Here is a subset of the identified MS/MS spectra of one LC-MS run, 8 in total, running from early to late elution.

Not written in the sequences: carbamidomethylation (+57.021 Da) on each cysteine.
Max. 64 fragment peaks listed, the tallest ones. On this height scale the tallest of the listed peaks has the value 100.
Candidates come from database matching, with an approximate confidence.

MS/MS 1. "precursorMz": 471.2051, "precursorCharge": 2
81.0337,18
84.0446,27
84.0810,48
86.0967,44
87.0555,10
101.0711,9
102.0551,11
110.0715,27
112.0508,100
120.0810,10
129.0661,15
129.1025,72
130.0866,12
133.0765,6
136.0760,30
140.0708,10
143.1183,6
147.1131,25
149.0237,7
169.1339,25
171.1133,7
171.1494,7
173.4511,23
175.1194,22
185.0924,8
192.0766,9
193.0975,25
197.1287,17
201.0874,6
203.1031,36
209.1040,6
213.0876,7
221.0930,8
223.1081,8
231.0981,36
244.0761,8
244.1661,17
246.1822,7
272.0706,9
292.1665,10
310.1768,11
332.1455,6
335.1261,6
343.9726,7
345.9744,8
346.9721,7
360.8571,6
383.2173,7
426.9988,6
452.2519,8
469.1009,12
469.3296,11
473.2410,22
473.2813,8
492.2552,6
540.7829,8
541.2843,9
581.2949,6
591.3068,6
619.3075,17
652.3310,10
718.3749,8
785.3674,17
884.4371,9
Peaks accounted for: 84.04 [immonium E-H2O], 84.08 [immonium K-NH3], 102.06 [a1], 129.10 [y1-H2O], 130.09 [y1-NH3], 136.08 [immonium Y], 147.11 [y1], 272.07 [b2-H2O], 292.17 [y2-H2O], 310.18 [y2], 452.25 [y4], 581.29 [y5], 652.33 [y6]
Candidate: ECAEAAYK - 90%
Modified residues: only the fixed ones
Monoisotopic mass: 940.3960 Da
Residues the ladder does not order: E1-C2
Further peaks fit a co-eluting peptide: TETPVVSNNSAHR (3+, m/z 471.24): 175.12 [y1], 231.10 [b2], 332.15 [b3], 383.22 [y3], 785.37 [y7], 884.44 [y8]

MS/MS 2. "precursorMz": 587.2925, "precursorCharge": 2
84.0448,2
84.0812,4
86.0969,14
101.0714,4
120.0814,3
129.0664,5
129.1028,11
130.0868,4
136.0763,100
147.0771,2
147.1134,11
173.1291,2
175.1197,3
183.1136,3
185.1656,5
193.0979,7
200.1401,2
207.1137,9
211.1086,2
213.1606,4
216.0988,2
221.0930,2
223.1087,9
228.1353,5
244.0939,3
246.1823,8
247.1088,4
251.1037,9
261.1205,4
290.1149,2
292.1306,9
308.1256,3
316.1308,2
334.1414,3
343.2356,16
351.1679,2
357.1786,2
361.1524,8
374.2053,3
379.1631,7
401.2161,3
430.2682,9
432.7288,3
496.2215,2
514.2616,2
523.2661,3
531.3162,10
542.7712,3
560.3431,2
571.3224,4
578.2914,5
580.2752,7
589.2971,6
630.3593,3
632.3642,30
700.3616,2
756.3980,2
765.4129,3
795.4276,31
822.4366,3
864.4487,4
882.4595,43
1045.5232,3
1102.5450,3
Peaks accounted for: 84.08 [immonium K-NH3], 101.07 [a2], 129.07 [b2], 129.10 [y1-H2O], 130.09 [y1-NH3], 136.08 [immonium Y], 147.11 [y1], 193.10 [int. GY-CO], 221.09 [int. GY], 223.11 [int. YS-CO], 246.18 [y2], 251.10 [int. YS], 290.11 [int. GYS-H2O], 292.13 [b3], 308.13 [int. GYS], 343.24 [y3], 351.17 [a4], 361.15 [b4-H2O], 379.16 [b4], 430.27 [y4], 432.73 [y8-H2O++], 514.26 [y9-H2O++], 523.27 [y9++], 531.32 [y5], 542.77 [y10-H2O++], 578.29 [precursor-H2O++], 632.36 [y6], 795.43 [y7], 864.45 [y8-H2O], 882.46 [y8], 1045.52 [y9], 1102.55 [y10]
Candidate: AGYSYTTSPVK - 99%
Modified residues: none
Monoisotopic mass: 1172.5714 Da
Residues the ladder does not order: none

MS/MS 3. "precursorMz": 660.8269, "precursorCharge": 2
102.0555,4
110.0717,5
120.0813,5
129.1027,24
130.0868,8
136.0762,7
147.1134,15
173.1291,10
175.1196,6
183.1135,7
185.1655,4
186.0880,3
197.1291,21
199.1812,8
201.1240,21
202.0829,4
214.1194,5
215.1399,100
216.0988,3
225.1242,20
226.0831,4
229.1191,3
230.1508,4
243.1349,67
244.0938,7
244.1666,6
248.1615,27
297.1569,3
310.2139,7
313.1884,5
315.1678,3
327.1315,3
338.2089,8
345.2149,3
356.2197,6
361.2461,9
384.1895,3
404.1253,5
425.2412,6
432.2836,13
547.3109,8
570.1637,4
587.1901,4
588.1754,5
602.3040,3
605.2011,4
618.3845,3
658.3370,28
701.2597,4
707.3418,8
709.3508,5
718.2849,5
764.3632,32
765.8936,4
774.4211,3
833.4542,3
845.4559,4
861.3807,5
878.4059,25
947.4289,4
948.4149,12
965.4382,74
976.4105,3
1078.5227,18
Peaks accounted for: 102.06 [a1], 129.10 [y1-H2O], 130.09 [y1-NH3], 147.11 [y1], 173.13 [int. IS-CO], 183.11 [int. IS-H2O], 201.12 [int. IS], 202.08 [int. SN], 215.14 [a2], 225.12 [b2-H2O], 230.15 [y2-H2O], 243.13 [b2], 248.16 [y2], 297.16 [int. ISN-H2O], 315.17 [int. ISN], 338.21 [b3-H2O], 356.22 [b3], 361.25 [y3], 404.13 [int. GCDA], 425.24 [b4-H2O], 432.28 [y4], 547.31 [y5], 707.34 [y6], 764.36 [y7], 861.38 [y8-NH3], 878.41 [y8], 947.43 [y9-H2O], 948.41 [y9-NH3], 965.44 [y9], 1078.52 [y10]
Candidate: ELISNGCDAITK - 99%
Modified residues: only the fixed ones
Monoisotopic mass: 1319.6391 Da
Residues the ladder does not order: E1-L2

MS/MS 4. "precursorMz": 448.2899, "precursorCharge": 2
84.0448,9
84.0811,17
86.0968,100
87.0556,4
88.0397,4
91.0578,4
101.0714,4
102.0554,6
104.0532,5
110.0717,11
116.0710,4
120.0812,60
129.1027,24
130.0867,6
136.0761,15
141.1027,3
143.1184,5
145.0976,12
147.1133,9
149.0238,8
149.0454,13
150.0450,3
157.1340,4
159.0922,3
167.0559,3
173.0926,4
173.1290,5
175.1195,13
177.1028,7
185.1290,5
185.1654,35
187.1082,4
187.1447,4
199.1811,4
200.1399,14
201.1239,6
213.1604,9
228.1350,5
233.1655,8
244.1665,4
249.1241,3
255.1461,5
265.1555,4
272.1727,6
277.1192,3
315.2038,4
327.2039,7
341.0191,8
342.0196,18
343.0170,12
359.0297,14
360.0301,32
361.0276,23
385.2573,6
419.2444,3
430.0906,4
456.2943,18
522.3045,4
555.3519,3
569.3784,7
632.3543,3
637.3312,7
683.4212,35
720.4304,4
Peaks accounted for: 86.10 [immonium L/I], 87.06 [immonium N], 175.12 [y1], 185.17 [a2], 213.16 [b2], 255.15 [y2-NH3], 272.17 [y2], 327.20 [b3], 385.26 [y3], 456.29 [y4], 569.38 [y5], 683.42 [y6]
Candidate: LVNLALPR - 99%
Modified residues: none
Monoisotopic mass: 894.5651 Da
Residues the ladder does not order: L1-V2

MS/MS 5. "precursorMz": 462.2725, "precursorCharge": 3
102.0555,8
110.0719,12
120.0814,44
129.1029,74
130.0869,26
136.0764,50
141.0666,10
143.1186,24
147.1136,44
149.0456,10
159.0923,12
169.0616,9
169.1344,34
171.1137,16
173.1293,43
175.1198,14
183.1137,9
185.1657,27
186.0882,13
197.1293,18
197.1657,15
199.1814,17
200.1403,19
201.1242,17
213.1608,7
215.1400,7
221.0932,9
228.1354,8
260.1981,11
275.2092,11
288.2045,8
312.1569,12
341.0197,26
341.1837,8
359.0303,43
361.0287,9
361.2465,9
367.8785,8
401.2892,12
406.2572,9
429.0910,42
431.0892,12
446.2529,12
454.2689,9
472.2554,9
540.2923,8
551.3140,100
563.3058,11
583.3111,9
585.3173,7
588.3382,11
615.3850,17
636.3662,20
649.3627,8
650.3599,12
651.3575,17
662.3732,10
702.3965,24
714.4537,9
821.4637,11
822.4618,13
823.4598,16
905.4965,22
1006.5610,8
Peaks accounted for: 129.10 [y1-H2O], 130.09 [y1-NH3], 143.12 [a2], 147.11 [y1], 171.11 [b2], 260.20 [y2], 312.16 [int. PVD], 361.25 [y3], 367.88 [y10+++], 551.31 [y10++], 563.31 [y5], 636.37 [y12++], 662.37 [y6], 905.50 [y8], 1006.56 [b10-H2O]
Candidate: LGLPVDKVSDTLK - 99%
Modified residues: none
Monoisotopic mass: 1383.7973 Da
Residues the ladder does not order: P4-V5, D6-K7, S9-D10

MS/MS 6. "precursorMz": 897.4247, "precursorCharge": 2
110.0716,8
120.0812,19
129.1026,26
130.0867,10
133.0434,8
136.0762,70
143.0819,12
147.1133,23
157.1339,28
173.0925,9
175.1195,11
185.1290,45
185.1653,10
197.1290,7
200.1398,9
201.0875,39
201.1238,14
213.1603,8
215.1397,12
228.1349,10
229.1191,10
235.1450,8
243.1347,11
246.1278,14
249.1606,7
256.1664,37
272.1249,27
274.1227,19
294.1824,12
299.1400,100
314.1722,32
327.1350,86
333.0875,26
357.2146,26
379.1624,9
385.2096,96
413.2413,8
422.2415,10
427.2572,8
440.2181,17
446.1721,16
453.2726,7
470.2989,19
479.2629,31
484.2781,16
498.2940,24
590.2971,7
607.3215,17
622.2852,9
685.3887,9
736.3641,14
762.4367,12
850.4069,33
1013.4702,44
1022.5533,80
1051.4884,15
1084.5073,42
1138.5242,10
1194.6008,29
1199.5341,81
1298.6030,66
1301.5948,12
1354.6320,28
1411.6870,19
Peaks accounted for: 129.10 [y1-H2O], 130.09 [y1-NH3], 133.04 [immonium C(cam)], 136.08 [immonium Y], 147.11 [y1], 299.14 [a2], 327.14 [b2], 333.09 [int. CGD], 440.22 [b3], 446.17 [int. ICGD], 762.44 [y7], 1022.55 [y9], 1194.60 [y11], 1354.63 [y12]
Candidate: YYICGDPYSNSTLLK - 90%
Modified residues: only the fixed ones
Monoisotopic mass: 1792.8342 Da
Residues the ladder does not order: G5-D6, P7-Y8, S9-L14

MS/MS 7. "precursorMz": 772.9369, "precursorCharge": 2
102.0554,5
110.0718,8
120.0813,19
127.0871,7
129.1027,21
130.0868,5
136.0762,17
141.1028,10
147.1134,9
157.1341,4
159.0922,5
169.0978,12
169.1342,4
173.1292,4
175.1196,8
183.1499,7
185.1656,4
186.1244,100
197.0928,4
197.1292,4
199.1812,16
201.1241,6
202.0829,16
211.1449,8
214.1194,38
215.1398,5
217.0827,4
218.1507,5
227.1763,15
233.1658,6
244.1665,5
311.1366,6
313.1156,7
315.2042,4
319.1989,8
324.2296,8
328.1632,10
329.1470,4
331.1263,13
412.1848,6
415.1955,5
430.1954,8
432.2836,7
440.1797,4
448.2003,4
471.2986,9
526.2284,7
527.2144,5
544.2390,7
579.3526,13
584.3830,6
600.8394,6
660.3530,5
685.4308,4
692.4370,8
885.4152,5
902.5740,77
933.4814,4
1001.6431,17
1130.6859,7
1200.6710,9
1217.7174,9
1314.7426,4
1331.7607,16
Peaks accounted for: 102.06 [immonium E], 120.08 [immonium F], 129.10 [y1-H2O], 130.09 [y1-NH3], 147.11 [y1], 169.13 [int. VP-CO], 183.15 [int. PI-CO], 186.12 [a2], 197.09 [b2-NH3], 197.13 [int. VP], 199.18 [int. II-CO], 201.12 [y2-NH3], 202.08 [int. NS], 211.14 [int. PI], 214.12 [b2], 215.14 [int. LT], 217.08 [int. SE], 218.15 [y2], 227.18 [int. II], 311.14 [b3-NH3], 313.12 [int. NSE-H2O], 319.20 [y3], 324.23 [int. PII], 328.16 [b3], 331.13 [int. NSE], 415.20 [b4], 430.20 [int. VNSE], 432.28 [y4], 471.30 [int. PIIF], 526.23 [b5-H2O], 527.21 [b5-NH3], 544.24 [b5], 579.35 [y5], 584.38 [int. PIIFL], 685.43 [int. PIIFLT], 692.44 [y6], 902.57 [y8], 1001.64 [y9], 1130.69 [y10], 1217.72 [y11], 1314.74 [y12-NH3], 1331.76 [y12]
Candidate: NVNSEVPIIFLTAK - 99%
Modified residues: none
Monoisotopic mass: 1543.8610 Da
Residues the ladder does not order: N1-V2, P7-I8

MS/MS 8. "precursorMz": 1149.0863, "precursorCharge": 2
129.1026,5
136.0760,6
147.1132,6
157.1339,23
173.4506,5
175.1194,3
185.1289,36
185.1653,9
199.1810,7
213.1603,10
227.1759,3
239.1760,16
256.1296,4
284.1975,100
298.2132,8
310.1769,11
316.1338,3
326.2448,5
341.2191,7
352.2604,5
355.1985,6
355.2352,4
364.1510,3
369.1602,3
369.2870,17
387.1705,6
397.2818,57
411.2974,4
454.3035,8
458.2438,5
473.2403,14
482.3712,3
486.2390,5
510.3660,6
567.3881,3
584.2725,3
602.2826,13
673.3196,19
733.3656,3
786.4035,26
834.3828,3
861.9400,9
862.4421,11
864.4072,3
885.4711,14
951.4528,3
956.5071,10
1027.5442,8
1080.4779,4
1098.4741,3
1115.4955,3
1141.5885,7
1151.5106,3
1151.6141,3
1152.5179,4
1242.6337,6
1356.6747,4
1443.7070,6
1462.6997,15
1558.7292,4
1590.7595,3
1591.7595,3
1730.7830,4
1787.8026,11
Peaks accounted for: 129.10 [y1-H2O], 136.08 [immonium Y], 147.11 [y1], 157.13 [a2], 185.13 [b2], 185.17 [int. LV-CO], 199.18 [int. II-CO], 213.16 [int. LV], 227.18 [int. II], 284.20 [b3], 310.18 [y2], 326.24 [int. LVI], 341.22 [int. IIGG], 355.24 [int. AAVL], 364.15 [int. AEY], 369.29 [a4], 397.28 [b4], 473.24 [y3], 482.37 [a5], 510.37 [b5], 567.39 [b6], 584.27 [y4-H2O], 602.28 [y4], 673.32 [y5], 786.40 [y6], 885.47 [y7], 956.51 [y8], 1027.54 [y9], 1141.59 [y10], 1242.63 [y11], 1356.67 [y12], 1443.71 [y13], 1558.73 [y14], 1730.78 [y16], 1787.80 [y17]
Candidate: ALVIIGGDDSNTNAAVLAEYYK - 99%
Modified residues: none
Monoisotopic mass: 2296.1587 Da
Residues the ladder does not order: A1-L2, G7-D8
Further peaks fit a co-eluting peptide: MPSAVGYQPTLASEMGMLQER (2+, m/z 1148.54): 175.12 [y1], 316.13 [b3], 387.17 [b4], 486.24 [b5], 733.37 [y6], 834.38 [b8], 864.41 [y7], 1080.48 [y9], 1462.70 [y13], 1590.76 [y14]

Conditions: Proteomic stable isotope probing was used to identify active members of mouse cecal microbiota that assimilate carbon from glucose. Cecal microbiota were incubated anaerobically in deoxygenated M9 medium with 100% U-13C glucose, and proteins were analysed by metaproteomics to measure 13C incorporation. Sample conditions: organism: mouse cecal microbiota; treatment: 100% U-13C glucose labelling; medium: deoxygenated M9 medium with 0.3 g/L sodium thioglycolate; setting: anaerobic incubation. Protein cleavage by trypsin. Instrument = Orbitrap Fusion Lumos; fragmentation = HCD.